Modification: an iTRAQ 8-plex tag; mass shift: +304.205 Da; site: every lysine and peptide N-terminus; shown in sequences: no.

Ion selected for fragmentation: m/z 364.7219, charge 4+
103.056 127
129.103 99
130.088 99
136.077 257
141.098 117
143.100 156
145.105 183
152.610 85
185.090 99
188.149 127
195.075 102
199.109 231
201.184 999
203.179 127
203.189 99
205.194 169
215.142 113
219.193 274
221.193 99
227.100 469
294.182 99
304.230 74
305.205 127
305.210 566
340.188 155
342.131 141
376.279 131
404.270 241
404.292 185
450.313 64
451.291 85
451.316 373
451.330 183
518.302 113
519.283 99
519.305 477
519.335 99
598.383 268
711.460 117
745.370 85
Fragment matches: tag ion (305.210), int. PEL (340.188), int. DPE (342.131), y1 (451.316), b2 (519.305), y2 (598.383), y3 (711.460)
Hits:
  VDPELFK 99%
Modified residues: only the fixed ones
Calculated monoisotopic mass: 1454.8594 Da
Intensity explained: 27%
Cleavages seen: 4 of 6
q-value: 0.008
Organism: Thermococcus eurythermalis
Observed mass: 1454.858 Da
Residues whose order the peaks leave open: V1-D2, P3-E4

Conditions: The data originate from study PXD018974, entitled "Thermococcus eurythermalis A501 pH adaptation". Species sampled: Thermococcus eurythermalis. Sample details: strain: A501; material: cells; medium: Thermococcales rich medium; time: mid-exponential phase; mixed conditions: pH 4, pH 7 (control), pH 9; genome: CP008887-CP008888. Protease: trypsin. Which instrument? TripleTOF 5600.